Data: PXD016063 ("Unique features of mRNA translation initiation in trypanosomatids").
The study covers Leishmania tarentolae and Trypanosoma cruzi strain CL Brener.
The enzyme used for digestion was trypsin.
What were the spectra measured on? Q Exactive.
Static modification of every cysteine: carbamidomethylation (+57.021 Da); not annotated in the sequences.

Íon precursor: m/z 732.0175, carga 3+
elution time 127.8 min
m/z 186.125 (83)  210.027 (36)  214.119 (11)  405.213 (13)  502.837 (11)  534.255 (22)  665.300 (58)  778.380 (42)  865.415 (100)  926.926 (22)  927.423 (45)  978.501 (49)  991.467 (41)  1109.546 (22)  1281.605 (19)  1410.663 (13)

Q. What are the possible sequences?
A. {"NVKGPCKEGDMLSLMETER": "near certain"}

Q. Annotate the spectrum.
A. a2 = 186.125; b2 = 214.119; y3 = 405.213; y4 = 534.255; y5 = 665.300; y6 = 778.380; y7 = 865.415; y16++ = 926.926; y16++ isotope = 927.423; y8 = 978.501; y9 = 1109.546; y11 = 1281.605; y12 = 1410.663

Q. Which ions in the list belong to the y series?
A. y3, y4, y5, y6, y7, y8, y9, y11, y12 and y16.

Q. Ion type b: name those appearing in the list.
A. b2.

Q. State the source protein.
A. 40S ribosomal protein S33, putative (Tc00.1047053506413.20, Q4CXV7, Trypanosoma cruzi), residues 95 to 113 (other genes whose proteins hold it: 3).

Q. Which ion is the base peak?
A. m/z 865.415 corresponds to y7, i.e. the last 7 residues (SLMETER), charge 1+.